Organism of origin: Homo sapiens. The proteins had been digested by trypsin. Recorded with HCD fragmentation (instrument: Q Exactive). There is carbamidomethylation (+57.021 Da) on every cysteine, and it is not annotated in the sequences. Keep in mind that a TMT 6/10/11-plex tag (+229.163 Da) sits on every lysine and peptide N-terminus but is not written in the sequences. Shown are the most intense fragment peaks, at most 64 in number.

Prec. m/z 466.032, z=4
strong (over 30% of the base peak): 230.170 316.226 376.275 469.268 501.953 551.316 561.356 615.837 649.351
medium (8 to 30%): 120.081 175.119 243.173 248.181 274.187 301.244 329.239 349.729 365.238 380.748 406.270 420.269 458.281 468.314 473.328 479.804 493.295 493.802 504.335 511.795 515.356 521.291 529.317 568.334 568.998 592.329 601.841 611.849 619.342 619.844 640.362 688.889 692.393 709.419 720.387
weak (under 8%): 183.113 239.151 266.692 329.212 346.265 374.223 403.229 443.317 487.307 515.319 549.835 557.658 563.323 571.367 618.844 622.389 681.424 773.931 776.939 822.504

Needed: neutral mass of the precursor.
1860.099 Da = 4 × (m/z − 1.00728).

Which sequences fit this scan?
VRPGSLFDEVRK (very strong, 99%)

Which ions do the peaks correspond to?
{"immonium F": 120.081, "tag ion": 230.170, "b_2 2+": 243.173, "y_2 2+": 266.692, "a_1": 301.244, "y_3 2+": 316.226, "b_1": 329.239, "y_1": 376.275, "y_4 2+": 380.748, "b_6 2+": 420.269, "b_2-NH3": 468.314, "b_7 2+": 493.802, "y_6 2+": 511.795, "b_8 2+": 551.316, "y_7 2+": 568.334, "y_8 2+": 611.849, "b_9 2+": 615.837, "b_4-NH3": 622.389, "y_9 2+": 640.362, "y_10 2+": 688.889, "b_5-NH3": 709.419, "b_6-NH3": 822.504}

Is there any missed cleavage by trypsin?
Total missed: 1 (after R11).

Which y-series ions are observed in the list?
y1, y2, y3, y4, y6, y7, y8, y9 and y10.